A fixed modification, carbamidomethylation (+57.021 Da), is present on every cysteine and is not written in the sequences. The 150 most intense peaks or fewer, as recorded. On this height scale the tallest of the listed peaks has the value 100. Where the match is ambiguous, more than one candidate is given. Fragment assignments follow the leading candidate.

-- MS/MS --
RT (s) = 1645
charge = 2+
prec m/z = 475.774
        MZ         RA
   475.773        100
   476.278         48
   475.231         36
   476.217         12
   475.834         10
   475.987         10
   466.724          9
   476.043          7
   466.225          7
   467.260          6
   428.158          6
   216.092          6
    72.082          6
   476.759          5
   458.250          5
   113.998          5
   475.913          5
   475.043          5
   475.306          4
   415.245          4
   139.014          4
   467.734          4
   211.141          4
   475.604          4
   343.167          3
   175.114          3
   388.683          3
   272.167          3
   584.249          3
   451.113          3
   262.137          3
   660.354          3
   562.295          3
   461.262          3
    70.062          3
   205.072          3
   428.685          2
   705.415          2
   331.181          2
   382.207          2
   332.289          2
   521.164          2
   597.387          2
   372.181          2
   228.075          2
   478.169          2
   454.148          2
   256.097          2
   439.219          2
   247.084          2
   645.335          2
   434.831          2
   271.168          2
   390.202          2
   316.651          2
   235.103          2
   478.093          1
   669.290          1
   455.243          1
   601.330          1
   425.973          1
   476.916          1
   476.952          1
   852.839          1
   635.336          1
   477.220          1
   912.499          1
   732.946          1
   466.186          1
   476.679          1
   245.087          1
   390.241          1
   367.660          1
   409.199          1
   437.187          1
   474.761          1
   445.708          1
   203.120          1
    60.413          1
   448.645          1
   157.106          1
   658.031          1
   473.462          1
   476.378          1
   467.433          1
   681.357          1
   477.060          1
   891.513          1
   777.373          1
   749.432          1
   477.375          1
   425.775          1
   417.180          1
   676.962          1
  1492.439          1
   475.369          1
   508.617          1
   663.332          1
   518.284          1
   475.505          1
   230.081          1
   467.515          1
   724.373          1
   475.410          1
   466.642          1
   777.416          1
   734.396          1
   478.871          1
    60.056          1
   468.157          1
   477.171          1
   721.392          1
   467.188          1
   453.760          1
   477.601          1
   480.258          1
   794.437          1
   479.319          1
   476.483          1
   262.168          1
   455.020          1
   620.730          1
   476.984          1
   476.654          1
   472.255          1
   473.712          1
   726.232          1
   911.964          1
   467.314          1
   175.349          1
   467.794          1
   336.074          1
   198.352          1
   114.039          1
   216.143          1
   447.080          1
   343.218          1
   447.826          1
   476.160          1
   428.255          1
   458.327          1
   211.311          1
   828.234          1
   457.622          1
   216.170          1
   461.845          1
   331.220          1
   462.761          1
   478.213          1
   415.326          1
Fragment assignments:
| m/z | ion |
|---|---|
| 518.284 | y4 |
| 681.357 | y5 |
| 794.437 | y6 |
| 562.295 | b4 |
| 777.416 | y6-NH3 |
| 415.245 | b3-H2O |
| 645.335 | b5-H2O |
| 467.260 | prec-NH3²⁺ |
| 475.773 | prec²⁺ |
Sequence: RLYETLR
Confidence: highly likely
Competing matches: none
PTMs: none
Bond coverage: 4 of 6
Source protein: Beta-lactamase (gloB, I3R4U4)
Protein positions: 273-279
Protein's organism: Haloferax mediterranei
Neutral mass: 949.533 Da

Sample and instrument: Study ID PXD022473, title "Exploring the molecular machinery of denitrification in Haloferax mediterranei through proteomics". The sample was sourced from Haloferax mediterranei ATCC 33500. Sample conditions: strain: R-4 (ATCC 33500); material: membrane fraction (detergent micelles); genotype: wild type; treatment: anaerobic with 50 mM nitrate (denitrifying); time: 6 days anaerobic incubation; medium: 20% salt water with 0.5% yeast extract; extract: Triton X-100 solubilised membrane proteins; method: reversed-phase peptide LC, positive ESI QTOF, Auto MS/MS. The proteins underwent trypsin digestion. The method of fragmentation was CID.